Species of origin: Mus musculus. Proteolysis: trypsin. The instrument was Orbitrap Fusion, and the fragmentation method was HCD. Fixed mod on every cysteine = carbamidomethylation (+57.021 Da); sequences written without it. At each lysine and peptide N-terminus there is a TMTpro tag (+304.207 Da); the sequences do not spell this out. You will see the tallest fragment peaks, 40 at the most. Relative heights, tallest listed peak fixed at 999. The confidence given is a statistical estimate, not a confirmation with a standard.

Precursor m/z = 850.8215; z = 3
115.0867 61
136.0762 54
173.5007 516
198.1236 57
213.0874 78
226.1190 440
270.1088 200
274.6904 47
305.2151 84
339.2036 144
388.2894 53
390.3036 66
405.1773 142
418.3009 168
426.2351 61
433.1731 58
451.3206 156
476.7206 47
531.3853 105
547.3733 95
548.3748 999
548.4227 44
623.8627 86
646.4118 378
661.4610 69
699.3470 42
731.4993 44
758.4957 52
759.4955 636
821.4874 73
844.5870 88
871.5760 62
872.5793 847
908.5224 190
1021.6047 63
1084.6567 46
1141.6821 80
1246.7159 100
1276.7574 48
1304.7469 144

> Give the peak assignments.
y1 +K 451.3206
y2 +P 548.3748
y2++ 274.6904
y3 +L 661.4610
y4 +C 821.4874
y5 +S 908.5224
y6 +I 1021.6047
y8 +PQ 1246.7159
y8++ 623.8627
b1 +I 418.3009
b2 +I 531.3853
b3 +D 646.4118
b4 +L 759.4955
b5 +I 872.5793
b7 +PD 1084.6567
b8 +G 1141.6821
b9 +Y 1304.7469
a1 390.3036
a4 731.4993
a5 844.5870
a9 1276.7574
internal PQ-CO 198.1236
internal PD 213.0874
internal PQ 226.1190
internal PDG 270.1088
internal PQI 339.2036
internal PQIS 426.2351
internal PDGY 433.1731
internal PQISCL 699.3470
immonium Y 136.0762
intact tag 305.2151

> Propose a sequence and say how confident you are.
IIDLIPDGYPQISCLPK
ID confidence: 99%